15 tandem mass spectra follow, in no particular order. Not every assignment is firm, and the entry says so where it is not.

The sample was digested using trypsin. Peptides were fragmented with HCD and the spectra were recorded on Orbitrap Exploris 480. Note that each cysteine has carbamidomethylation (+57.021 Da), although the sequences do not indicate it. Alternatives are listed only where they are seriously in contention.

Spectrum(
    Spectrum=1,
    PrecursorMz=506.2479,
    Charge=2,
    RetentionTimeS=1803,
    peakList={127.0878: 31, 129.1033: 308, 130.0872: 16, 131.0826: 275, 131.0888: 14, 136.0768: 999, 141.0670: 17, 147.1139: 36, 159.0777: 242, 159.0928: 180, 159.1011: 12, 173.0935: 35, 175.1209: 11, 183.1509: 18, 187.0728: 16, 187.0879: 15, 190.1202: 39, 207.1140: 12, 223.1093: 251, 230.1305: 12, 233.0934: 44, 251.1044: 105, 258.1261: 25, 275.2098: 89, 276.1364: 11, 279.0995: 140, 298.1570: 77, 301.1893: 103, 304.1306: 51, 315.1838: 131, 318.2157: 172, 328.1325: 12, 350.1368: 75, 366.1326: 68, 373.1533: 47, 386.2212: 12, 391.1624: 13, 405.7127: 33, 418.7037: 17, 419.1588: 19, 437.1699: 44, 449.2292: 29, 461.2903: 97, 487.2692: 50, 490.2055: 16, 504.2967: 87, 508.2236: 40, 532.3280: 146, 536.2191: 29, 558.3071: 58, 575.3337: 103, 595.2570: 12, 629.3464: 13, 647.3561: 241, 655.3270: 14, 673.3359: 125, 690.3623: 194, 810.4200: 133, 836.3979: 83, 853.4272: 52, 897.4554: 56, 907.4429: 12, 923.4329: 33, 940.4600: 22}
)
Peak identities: 147.1139 = y1+ +K, 318.2157 = y2+ +K(+43.01), 504.2967 = y3+ +W, 575.3337 = y4+ +A, 690.3623 = y5+ +D, 853.4272 = y6+ +Y, 940.4600 = y7+ +S, 159.0777 = b2+ +AS, 437.1699 = b4+ +YD, 129.1033 = y1-H2O+, 130.0872 = y1-NH3+, 301.1893 = y2-NH3+, 487.2692 = y3-NH3+, 558.3071 = y4-NH3+, 673.3359 = y5-NH3+, 836.3979 = y6-NH3+, 418.7037 = y6-NH3++, 923.4329 = y7-NH3+, 141.0670 = b2-H2O+, 304.1306 = b3-H2O+, 419.1588 = b4-H2O+, 131.0826 = a2+, 187.0728 = DA internal, 223.1093 = SY-CO internal, 230.1305 = AW-CO internal, 233.0934 = SY-H2O internal, 251.1044 = SY internal, 258.1261 = AW internal, 279.0995 = YD internal, 350.1368 = YDA internal, 366.1326 = SYD internal, 373.1533 = DAW internal, 536.2191 = YDAW internal, 136.0768 = Y immonium, 159.0928 = W immonium
Likeliest peptide: ASYDAWK(+43.01)K, probability 90%
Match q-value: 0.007

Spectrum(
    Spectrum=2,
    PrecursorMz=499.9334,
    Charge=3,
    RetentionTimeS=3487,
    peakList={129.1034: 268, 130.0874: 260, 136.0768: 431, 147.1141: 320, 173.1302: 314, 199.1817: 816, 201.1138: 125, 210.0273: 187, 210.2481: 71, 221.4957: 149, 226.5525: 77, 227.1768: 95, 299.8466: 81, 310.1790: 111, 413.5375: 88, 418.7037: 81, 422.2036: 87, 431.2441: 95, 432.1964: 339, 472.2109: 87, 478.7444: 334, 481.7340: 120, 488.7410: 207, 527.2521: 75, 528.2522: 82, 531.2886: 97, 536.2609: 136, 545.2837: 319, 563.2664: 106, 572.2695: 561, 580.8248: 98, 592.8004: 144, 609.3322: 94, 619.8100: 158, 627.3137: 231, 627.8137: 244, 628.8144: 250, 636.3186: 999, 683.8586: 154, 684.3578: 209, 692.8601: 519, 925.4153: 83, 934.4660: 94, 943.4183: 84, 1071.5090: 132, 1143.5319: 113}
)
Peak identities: 147.1141 = y1+ +K, 310.1790 = y2+ +Y, 422.2036 = y7++, 478.7444 = y8++ +L, 1071.5090 = y9+ +D, 536.2609 = y9++, 592.8004 = y10++ +L, 636.3186 = y11++ +S, 692.8601 = y12++ +I, 227.1768 = b2+ +II, 129.1034 = y1-H2O+, 130.0874 = y1-NH3+, 527.2521 = y9-H2O++, 627.3137 = y11-H2O++, 683.8586 = y12-H2O++, 199.1817 = a2+, 136.0768 = Y immonium, 627.8137 = y11-H2O++ 13C, 684.3578 = y12-H2O++ 13C
Likeliest peptide: IISLDLPVAEVYK and a calcium ion in place of two protons (+37.947 Da), position not fixed by the fragments, probability 90%

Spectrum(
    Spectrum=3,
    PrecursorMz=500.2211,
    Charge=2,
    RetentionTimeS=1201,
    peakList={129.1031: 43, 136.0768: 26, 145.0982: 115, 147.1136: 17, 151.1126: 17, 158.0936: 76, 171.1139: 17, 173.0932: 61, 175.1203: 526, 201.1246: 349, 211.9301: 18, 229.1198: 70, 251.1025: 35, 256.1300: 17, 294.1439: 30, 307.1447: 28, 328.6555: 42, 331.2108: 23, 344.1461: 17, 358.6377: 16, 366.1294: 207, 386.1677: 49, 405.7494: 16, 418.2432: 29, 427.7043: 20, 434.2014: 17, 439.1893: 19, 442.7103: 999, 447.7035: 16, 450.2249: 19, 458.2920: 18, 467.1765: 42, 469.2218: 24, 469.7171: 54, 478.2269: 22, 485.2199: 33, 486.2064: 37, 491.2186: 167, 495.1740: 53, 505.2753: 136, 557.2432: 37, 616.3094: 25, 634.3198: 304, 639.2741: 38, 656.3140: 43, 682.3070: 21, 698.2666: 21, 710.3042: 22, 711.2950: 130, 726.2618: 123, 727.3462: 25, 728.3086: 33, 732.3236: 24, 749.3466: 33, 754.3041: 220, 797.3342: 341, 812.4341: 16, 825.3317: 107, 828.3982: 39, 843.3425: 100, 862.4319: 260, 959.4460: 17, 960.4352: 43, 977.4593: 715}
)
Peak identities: 175.1203 = y1+ +R, 331.2108 = y3+ +GV, 418.2432 = y4+ +S, 505.2753 = y5+ +S, 634.3198 = y6+ +E, 749.3466 = y7+ +D, 862.4319 = y8+ +L, 251.1025 = b2+ +D(+21.98)L, 366.1294 = b3+ +D, 495.1740 = b4+ +E, 726.2618 = b7+ +SSG, 825.3317 = b8+ +V, 158.0936 = y1-NH3+, 616.3094 = y6-H2O+, 732.3236 = y7-NH3+, 467.1765 = a4+, 698.2666 = a7+, 797.3342 = a8+, 491.2186 = prec-H2O++
Likeliest peptide: DLDESSGVR plus a sodium ion in place of a proton (+21.982 Da), site not determined, probability 90%

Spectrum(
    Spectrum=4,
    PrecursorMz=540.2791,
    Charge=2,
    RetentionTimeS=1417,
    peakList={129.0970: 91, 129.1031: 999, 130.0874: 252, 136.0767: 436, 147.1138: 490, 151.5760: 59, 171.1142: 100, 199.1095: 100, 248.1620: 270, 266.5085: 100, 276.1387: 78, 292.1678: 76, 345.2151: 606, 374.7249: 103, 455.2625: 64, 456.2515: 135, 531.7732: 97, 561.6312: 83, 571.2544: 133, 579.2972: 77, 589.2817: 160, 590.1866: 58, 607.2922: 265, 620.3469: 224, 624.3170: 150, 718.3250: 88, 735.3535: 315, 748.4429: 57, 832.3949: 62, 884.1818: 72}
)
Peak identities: 147.1138 = y1+ +K, 248.1620 = y2+ +T, 345.2151 = y3+ +P, 620.3469 = y5+ +FQ, 748.4429 = y6+ +K, 374.7249 = y6++, 456.2515 = y7++ +Y, 607.2922 = b5+, 735.3535 = b6+ +Q, 832.3949 = b7+ +P, 129.1031 = y1-H2O+, 130.0874 = y1-NH3+, 455.2625 = y4-H2O+, 589.2817 = b5-H2O+, 718.3250 = b6-NH3+, 579.2972 = a5+, 531.7732 = prec-NH3++, 171.1142 = PT-CO internal, 199.1095 = PT internal, 276.1387 = FQ internal, 292.1678 = YK internal, 136.0767 = Y immonium
Likeliest peptide: (-18.01)-EGYKFQPTK, probability 70%

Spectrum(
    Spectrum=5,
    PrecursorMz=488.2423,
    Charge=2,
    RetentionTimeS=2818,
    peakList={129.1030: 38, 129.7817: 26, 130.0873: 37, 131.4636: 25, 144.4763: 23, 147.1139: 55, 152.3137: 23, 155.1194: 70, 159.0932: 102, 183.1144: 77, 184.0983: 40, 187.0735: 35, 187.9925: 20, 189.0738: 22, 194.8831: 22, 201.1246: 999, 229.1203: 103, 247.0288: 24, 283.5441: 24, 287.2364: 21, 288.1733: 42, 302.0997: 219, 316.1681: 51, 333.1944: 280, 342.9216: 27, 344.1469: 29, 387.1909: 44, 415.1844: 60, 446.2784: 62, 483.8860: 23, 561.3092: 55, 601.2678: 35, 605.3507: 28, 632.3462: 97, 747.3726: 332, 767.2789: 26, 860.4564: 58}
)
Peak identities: 147.1139 = y1+ +K, 333.1944 = y2+ +W, 446.2784 = y3+ +I, 561.3092 = y4+ +D, 632.3462 = y5+ +A, 747.3726 = y6+ +D, 860.4564 = y7+ +L, 229.1203 = b2+ +N(+0.98)L, 344.1469 = b3+ +D, 415.1844 = b4+ +A, 129.1030 = y1-H2O+, 130.0873 = y1-NH3+, 316.1681 = y2-NH3+, 201.1246 = a2+, 387.1909 = a4+, 187.0735 = DA internal, 302.0997 = DAD internal, 159.0932 = W immonium
Likeliest peptide: N(+0.98)LDADIWK, probability 99%
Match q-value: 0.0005

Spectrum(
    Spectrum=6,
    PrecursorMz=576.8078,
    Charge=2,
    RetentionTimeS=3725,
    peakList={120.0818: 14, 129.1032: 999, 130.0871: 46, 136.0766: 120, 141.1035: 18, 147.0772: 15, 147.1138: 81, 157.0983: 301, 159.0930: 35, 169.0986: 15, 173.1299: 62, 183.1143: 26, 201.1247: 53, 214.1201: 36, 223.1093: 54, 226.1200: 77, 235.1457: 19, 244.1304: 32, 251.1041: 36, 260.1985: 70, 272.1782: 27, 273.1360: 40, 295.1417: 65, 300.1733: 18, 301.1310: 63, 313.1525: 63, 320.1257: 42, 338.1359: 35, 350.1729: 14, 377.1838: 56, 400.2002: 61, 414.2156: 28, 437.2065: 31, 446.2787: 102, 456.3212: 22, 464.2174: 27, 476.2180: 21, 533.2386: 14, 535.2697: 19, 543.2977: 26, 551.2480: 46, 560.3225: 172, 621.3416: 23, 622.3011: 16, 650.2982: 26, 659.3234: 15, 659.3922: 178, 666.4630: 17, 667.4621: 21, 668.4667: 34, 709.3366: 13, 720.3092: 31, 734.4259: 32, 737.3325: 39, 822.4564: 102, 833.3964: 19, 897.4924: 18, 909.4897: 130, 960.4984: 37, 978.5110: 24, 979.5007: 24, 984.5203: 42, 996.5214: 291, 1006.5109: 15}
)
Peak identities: 147.1138 = y1+ +K, 260.1985 = y2+ +I, 446.2787 = y3+ +W, 560.3225 = y4+ +N, 659.3922 = y5+ +V, 822.4564 = y6+ +Y, 909.4897 = y7+ +S, 996.5214 = y8+ +S, 157.0983 = b1+ +(+43.01)-I, 244.1304 = b2+ +S, 1006.5109 = b8+, 130.0871 = y1-NH3+, 543.2977 = y4-NH3+, 978.5110 = y8-H2O+, 979.5007 = y8-NH3+, 226.1200 = b2-H2O+, 313.1525 = b3-H2O+, 476.2180 = b4-H2O+, 129.1032 = a1+, 214.1201 = VN internal, 223.1093 = SY-CO internal, 251.1041 = SY internal, 272.1782 = WI-CO internal, 273.1360 = NW-CO internal, 300.1733 = WI internal, 301.1310 = NW internal, 320.1257 = SSY-H2O internal, 338.1359 = SSY internal, 350.1729 = SYV internal, 377.1838 = YVN internal, 400.2002 = VNW internal, 414.2156 = NWI internal, 437.2065 = SSYV internal, 464.2174 = SYVN internal, 136.0766 = Y immonium, 159.0930 = W immonium
Likeliest peptide: (+43.01)-ISSYVNWIK, probability 85%
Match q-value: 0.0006

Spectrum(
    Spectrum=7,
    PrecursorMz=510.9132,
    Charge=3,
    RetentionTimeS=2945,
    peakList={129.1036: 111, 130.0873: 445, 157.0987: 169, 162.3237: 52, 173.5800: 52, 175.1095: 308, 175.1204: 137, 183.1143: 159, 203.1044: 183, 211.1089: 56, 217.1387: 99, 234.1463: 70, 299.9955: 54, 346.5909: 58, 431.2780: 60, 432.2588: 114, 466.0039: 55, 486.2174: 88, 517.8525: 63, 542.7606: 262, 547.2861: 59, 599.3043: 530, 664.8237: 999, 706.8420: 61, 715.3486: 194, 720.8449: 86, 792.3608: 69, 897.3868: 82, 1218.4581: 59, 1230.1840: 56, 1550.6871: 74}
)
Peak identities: 175.1204 = y1+ +R, 432.2588 = y4+ +GSL, 547.2861 = y5+ +D, 486.2174 = y8++ +LCE(+21.98), 542.7606 = y9++ +L, 599.3043 = y10++ +I, 664.8237 = y11++ +M, 715.3486 = y12++ +T, 203.1044 = b2+ +TT, 706.8420 = y12-NH3++, 175.1095 = a2+
Likeliest peptide: TTMILLCEDGSLR plus a sodium ion in place of a proton (+21.982 Da), site not determined, probability 90%

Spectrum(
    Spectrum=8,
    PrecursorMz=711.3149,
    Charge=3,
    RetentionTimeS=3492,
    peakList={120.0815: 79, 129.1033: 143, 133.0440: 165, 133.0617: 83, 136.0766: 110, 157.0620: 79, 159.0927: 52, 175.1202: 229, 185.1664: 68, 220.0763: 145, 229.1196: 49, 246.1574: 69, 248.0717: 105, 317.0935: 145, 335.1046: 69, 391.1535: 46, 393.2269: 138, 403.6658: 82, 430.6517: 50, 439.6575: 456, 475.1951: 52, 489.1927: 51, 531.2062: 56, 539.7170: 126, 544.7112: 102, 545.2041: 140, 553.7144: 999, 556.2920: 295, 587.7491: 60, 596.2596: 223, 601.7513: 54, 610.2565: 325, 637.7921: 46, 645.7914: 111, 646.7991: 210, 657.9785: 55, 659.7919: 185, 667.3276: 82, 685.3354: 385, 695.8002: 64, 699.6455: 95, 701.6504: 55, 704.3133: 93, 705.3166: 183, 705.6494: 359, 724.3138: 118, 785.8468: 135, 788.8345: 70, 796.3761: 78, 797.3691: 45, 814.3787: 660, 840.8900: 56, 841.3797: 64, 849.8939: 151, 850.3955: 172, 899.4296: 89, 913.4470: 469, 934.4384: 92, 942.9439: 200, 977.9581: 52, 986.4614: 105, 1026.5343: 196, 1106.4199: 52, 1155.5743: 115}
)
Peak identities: 175.1202 = y1+ +R, 246.1574 = y2+ +A, 393.2269 = y3+ +F, 556.2920 = y4+ +Y, 685.3354 = y5+ +E, 814.3787 = y6+ +E, 913.4470 = y7+ +V, 1026.5343 = y8+ +I, 1155.5743 = y9+ +E, 704.3133 = y11++ +D(+37.95)V, 785.8468 = y12++ +Y, 849.8939 = y13++ +K, 899.4296 = y14++ +V, 942.9439 = y15++ +S, 986.4614 = y16++ +S, 657.9785 = y16+++, 248.0717 = b2+ +CS, 335.1046 = b3+ +S, 439.6575 = b7++, 489.1927 = b8++ +V, 1106.4199 = b9+ +E, 553.7144 = b9++, 610.2565 = b10++ +I, 659.7919 = b11++ +V, 724.3138 = b12++ +E, 788.8345 = b13++ +E, 667.3276 = y5-H2O+, 695.8002 = y11-NH3++, 840.8900 = y13-H2O++, 841.3797 = y13-NH3++, 934.4384 = y15-NH3++, 317.0935 = b3-H2O+, 430.6517 = b7-H2O++, 544.7112 = b9-H2O++, 545.2041 = b9-NH3++, 133.0440 = a1+, 220.0763 = a2+, 705.3166 = prec-H2O+++, 705.6494 = prec-NH3+++, 229.1196 = VE internal, 120.0815 = F immonium, 136.0766 = Y immonium, 850.3955 = y13++ 13C
Likeliest peptide: CSSVKYDVEIVEEYFAR, carrying a calcium ion in place of two protons (+37.947 Da) at an undetermined site, probability 90%

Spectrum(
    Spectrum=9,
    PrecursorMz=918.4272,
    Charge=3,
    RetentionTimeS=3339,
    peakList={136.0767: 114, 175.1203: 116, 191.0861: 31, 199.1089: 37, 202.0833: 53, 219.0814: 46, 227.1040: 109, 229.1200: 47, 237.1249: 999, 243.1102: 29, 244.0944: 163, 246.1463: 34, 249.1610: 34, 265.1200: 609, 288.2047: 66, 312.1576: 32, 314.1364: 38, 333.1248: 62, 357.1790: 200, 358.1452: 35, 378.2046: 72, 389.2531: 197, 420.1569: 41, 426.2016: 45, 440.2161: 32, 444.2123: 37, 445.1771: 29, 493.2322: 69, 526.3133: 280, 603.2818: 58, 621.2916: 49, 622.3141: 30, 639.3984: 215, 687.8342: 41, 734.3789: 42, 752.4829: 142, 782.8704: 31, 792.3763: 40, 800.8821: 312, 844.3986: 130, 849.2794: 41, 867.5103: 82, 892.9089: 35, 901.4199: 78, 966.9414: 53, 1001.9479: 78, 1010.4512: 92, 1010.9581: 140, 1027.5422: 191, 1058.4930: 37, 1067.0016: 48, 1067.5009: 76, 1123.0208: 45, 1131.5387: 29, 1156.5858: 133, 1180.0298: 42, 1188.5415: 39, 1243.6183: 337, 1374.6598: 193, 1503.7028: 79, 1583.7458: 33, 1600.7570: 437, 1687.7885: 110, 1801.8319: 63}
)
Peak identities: 175.1203 = y1+ +R, 288.2047 = y2+ +L, 389.2531 = y3+ +T, 526.3133 = y4+ +H, 639.3984 = y5+ +L, 752.4829 = y6+ +I, 867.5103 = y7+ +D, 1027.5422 = y8+ +C, 1156.5858 = y9+ +E, 1243.6183 = y10+ +S, 622.3141 = y10++, 1374.6598 = y11+ +M, 687.8342 = y11++, 1503.7028 = y12+ +E, 1600.7570 = y13+ +P, 800.8821 = y13++, 1687.7885 = y14+ +S, 844.3986 = y14++, 1801.8319 = y15+ +N, 901.4199 = y15++, 966.9414 = y16++ +M, 1010.4512 = y17++ +S, 1067.0016 = y18++ +L, 1188.5415 = y20++ +N(+0.98)Q, 265.1200 = b2+ +TY, 378.2046 = b3+ +I, 493.2322 = b4+ +N(+0.98), 621.2916 = b5+ +Q, 734.3789 = b6+ +L, 792.3763 = y13-NH3++, 892.9089 = y15-NH3++, 1001.9479 = y17-NH3++, 1058.4930 = y18-NH3++, 1180.0298 = y20-NH3++, 603.2818 = b5-H2O+, 237.1249 = a2+, 191.0861 = SM-CO internal, 199.1089 = PE-CO internal, 202.0833 = NS internal, 219.0814 = SM internal, 227.1040 = PE internal, 229.1200 = IN(+0.98) internal, 244.0944 = N(+0.98)Q internal, 314.1364 = SPE internal, 333.1248 = SMN internal, 357.1790 = IN(+0.98)Q internal, 358.1452 = PEM internal, 420.1569 = SMNS internal, 444.2123 = N(+0.98)QLS internal, 445.1771 = SPEM internal, 136.0767 = Y immonium, 1010.9581 = y17++ 13C, 1067.5009 = y18++ 13C
Likeliest peptide: TYIN(+0.98)QLSMNSPEMSECDILHTLR, probability 98%
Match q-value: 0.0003

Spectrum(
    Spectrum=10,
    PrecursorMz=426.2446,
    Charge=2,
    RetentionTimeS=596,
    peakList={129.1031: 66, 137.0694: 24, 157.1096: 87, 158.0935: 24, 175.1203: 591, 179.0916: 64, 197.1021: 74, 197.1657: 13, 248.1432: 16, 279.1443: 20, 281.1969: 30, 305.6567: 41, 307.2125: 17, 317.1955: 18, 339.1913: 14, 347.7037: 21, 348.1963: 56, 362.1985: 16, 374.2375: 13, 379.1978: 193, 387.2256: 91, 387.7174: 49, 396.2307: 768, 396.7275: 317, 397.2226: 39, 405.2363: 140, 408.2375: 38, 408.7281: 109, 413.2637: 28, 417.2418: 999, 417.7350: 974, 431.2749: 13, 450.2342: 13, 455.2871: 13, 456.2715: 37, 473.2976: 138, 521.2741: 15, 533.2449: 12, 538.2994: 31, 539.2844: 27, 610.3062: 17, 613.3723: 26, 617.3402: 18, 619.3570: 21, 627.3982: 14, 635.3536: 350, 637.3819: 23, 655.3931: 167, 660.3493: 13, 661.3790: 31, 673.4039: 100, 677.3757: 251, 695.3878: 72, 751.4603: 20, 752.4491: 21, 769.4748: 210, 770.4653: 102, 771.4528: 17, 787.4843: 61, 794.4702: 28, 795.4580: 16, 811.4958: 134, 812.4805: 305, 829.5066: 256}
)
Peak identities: 175.1203 = y1+ +R, 473.2976 = y4+ +AAR, 610.3062 = y5+ +D(+21.98), 305.6567 = y5++, 362.1985 = y6++ +I, 379.1978 = b3+ +KID(+21.98), 450.2342 = b4+ +A, 521.2741 = b5+ +A, 677.3757 = b6+ +R, 339.1913 = b6++, 157.1096 = y1-H2O+, 158.0935 = y1-NH3+, 455.2871 = y4-H2O+, 456.2715 = y4-NH3+, 660.3493 = b6-NH3+, 417.2418 = prec-H2O++, 417.7350 = prec-NH3++
Likeliest peptide: KIDAARR with a sodium ion in place of a proton (+21.982 Da) (unlocalised), probability 90%

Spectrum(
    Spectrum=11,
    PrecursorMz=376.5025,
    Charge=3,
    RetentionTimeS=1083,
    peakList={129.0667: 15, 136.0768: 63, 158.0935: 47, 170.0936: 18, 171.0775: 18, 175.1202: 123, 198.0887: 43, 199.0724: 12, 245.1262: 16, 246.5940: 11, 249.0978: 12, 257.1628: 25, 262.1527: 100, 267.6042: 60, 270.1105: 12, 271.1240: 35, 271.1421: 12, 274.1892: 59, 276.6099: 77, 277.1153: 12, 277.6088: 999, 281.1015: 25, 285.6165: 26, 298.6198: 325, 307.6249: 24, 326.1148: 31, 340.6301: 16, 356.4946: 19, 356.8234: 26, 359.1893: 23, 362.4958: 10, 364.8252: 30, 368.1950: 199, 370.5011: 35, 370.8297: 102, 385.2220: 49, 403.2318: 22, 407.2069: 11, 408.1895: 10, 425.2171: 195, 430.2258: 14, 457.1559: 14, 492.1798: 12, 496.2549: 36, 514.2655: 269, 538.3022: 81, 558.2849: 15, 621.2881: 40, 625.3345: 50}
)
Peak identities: 175.1202 = y1+ +R, 274.1892 = y2+ +V, 403.2318 = y3+ +E, 285.6165 = y4++ +E(+37.95), 129.0667 = b2+ +GA, 271.1421 = b4+ +AA, 558.2849 = b6+ +MR, 158.0935 = y1-NH3+, 257.1628 = y2-NH3+, 385.2220 = y3-H2O+, 276.6099 = y4-H2O++, 370.5011 = prec-H2O+++, 370.8297 = prec-NH3+++
Likeliest peptide: GAAAMREEVR with a calcium ion in place of two protons (+37.947 Da) (unlocalised), probability 90%

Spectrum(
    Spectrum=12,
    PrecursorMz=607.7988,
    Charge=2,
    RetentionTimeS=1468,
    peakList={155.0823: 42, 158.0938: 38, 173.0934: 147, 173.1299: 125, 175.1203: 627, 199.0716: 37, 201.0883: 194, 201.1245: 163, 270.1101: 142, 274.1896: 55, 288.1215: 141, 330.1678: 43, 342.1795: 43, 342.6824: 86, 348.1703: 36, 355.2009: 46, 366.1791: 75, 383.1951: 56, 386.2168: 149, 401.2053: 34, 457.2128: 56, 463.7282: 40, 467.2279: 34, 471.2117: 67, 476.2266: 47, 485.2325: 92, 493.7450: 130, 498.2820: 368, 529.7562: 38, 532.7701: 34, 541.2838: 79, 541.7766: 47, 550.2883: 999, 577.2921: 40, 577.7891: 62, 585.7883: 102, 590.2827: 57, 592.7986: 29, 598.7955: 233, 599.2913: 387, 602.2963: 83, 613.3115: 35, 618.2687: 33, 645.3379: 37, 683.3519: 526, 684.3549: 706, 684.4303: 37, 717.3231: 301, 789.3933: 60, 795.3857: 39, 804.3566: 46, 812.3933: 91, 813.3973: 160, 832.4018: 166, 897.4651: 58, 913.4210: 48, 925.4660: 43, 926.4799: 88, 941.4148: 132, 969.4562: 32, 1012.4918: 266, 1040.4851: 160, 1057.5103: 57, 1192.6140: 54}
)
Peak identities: none made
Likeliest peptide: not identified

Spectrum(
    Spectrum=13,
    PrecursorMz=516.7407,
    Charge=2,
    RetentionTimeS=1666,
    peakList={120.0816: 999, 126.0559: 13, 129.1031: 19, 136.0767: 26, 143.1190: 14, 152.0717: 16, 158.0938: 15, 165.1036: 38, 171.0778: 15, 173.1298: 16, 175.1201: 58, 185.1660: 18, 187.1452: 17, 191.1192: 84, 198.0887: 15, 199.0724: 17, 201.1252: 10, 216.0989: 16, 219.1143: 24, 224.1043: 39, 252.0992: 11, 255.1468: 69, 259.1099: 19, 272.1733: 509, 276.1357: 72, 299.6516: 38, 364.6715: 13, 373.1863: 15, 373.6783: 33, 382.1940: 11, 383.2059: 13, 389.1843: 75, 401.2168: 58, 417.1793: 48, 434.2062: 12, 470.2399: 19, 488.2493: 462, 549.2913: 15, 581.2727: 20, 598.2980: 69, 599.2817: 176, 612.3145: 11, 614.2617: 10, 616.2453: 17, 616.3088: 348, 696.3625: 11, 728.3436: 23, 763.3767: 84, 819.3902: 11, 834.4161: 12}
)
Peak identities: 175.1201 = y1+ +R, 272.1733 = y2+ +P, 401.2168 = y3+ +E, 488.2493 = y4+ +S, 616.3088 = y5+ +Q, 763.3767 = y6+ +F, 382.1940 = y6++, 834.4161 = y7+ +A, 199.0724 = b2+ +ES(-18.01), 417.1793 = b4+ +AF, 158.0938 = y1-NH3+, 255.1468 = y2-NH3+, 383.2059 = y3-H2O+, 470.2399 = y4-H2O+, 598.2980 = y5-H2O+, 599.2817 = y5-NH3+, 299.6516 = y5-H2O++, 373.1863 = y6-H2O++, 373.6783 = y6-NH3++, 252.0992 = b3-H2O+, 614.2617 = b6-H2O+, 171.0778 = a2+, 389.1843 = a4+, 191.1192 = AF-CO internal, 198.0887 = QS-H2O internal, 216.0989 = QS internal, 219.1143 = AF internal, 276.1357 = FQ internal, 434.2062 = AFQS internal, 120.0816 = F immonium
Likeliest peptide: ES(-18.01)AFQSEPR, probability 45%; else E(-18.01)SAFQSEPR, probability 45%

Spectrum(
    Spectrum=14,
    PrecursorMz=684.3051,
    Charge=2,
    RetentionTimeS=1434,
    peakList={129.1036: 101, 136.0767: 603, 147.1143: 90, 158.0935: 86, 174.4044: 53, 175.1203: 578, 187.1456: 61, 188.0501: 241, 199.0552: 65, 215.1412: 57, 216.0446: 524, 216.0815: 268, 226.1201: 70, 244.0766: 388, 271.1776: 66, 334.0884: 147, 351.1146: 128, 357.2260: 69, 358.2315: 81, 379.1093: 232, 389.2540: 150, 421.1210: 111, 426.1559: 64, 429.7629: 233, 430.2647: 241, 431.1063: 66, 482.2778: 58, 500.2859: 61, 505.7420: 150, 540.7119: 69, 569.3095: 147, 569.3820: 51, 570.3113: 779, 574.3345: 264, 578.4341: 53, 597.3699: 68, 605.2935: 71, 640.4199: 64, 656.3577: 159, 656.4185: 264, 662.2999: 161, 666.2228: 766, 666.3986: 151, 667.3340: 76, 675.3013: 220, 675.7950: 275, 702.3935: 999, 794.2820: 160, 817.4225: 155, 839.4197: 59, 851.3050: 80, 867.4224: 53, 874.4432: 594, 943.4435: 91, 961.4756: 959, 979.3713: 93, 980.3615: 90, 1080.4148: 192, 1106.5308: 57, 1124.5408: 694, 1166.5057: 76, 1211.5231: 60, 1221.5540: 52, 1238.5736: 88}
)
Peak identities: none made
Likeliest peptide: none found

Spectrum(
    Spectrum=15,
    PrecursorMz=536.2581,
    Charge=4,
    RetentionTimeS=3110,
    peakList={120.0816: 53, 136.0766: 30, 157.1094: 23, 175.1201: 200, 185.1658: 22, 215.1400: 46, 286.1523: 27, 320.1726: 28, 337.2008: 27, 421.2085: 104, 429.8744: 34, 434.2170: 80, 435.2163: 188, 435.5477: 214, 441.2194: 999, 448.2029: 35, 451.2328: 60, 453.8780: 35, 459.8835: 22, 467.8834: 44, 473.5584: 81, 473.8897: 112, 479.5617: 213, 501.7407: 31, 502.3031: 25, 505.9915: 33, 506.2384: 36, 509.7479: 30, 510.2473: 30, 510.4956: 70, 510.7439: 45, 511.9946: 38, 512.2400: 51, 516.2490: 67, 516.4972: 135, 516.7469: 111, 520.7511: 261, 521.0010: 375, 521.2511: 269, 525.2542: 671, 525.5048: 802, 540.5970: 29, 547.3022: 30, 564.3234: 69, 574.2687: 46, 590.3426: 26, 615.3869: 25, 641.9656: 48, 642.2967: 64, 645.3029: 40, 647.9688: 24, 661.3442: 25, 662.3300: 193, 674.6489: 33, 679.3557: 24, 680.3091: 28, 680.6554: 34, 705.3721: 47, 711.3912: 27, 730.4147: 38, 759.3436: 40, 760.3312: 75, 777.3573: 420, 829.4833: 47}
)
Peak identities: none made
Likeliest peptide: no confident match